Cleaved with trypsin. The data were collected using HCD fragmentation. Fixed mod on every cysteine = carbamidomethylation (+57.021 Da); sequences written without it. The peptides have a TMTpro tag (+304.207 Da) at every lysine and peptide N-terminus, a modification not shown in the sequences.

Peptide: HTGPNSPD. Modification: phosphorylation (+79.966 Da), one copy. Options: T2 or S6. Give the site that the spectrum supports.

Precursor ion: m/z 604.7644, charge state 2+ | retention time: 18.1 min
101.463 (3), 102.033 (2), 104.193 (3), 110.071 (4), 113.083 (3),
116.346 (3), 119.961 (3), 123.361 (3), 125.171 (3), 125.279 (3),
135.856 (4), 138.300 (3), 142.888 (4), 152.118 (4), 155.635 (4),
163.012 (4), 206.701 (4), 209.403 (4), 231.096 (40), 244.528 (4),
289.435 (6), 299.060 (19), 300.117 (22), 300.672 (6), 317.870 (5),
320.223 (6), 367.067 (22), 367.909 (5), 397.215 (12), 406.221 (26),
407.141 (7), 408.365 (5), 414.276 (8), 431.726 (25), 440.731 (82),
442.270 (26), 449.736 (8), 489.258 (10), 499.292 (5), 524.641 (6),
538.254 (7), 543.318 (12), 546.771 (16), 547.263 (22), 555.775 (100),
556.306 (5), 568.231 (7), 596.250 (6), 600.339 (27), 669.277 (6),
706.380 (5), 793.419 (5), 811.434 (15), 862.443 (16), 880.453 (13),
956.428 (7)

The site of modification is S6; the peptide is HTGPNS(ph)PD. S6 fits b5^2 at 406.221, b3 at 600.339 and b5 at 811.434; the alternative, T2, fails to.

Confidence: 0.99
Matched peaks:
* 231.096 = y2
* 442.270 = b1
* 543.318 = b2
* 600.339 = b3
* 811.434 = b5
* 406.221 = b5^2
* 300.117 = y3-H3PO4
* 568.231 = y6-H3PO4
* 669.277 = y7-H3PO4
* 793.419 = b5-H2O
* 397.215 = b5-H2O^2
* 880.453 = b6-H3PO4
* 440.731 = b6-H3PO4^2
* 489.258 = b7-H3PO4^2
* 414.276 = a1
* 555.775 = precursor-H3PO4^2
* 596.250 = precursor-NH3^2
* 110.071 = imm(H)